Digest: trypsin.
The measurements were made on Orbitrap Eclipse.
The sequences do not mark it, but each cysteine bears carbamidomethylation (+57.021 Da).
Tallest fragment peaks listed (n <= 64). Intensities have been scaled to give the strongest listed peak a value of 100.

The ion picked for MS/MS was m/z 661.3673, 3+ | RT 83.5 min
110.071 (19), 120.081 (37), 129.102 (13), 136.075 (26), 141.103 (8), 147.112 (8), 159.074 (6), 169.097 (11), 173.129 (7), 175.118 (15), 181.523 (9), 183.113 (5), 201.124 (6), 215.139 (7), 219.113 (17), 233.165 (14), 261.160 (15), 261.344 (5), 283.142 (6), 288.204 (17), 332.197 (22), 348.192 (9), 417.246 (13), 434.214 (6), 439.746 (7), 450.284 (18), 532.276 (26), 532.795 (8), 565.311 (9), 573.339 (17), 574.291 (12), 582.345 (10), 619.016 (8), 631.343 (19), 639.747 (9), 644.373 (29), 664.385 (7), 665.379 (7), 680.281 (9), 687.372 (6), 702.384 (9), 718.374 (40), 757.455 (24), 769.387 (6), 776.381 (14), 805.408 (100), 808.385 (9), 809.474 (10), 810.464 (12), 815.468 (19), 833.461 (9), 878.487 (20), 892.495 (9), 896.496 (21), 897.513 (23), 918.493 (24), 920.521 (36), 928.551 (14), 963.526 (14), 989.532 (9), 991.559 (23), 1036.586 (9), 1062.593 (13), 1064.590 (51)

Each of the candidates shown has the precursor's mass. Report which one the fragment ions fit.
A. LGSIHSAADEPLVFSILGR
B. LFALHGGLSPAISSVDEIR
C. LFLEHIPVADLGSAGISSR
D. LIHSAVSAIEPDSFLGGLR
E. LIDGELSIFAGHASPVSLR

B
Matched b and y ion counts: 1 for A, 16 for B, 2 for C, 2 for D and 2 for E.

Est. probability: 0.90
Ions assigned:
ion	m/z
y1	175.118
y2	288.204
y3	417.246
y4	532.276
y5	631.343
y6	718.374
y7	805.408
y8	918.493
y9	989.532
b2	261.160
b3	332.197
b5	582.345
b8	809.474
b9	896.496
b11	1064.590
b11^2	532.795
b9-H2O	878.487
b9-H2O^2	439.746
a2	233.165
PA-CO internal	141.103
PA internal	169.097
LS-CO internal	173.129
LS-H2O internal	183.113
LS internal	201.124
FA internal	219.113
H immonium	110.071
F immonium	120.081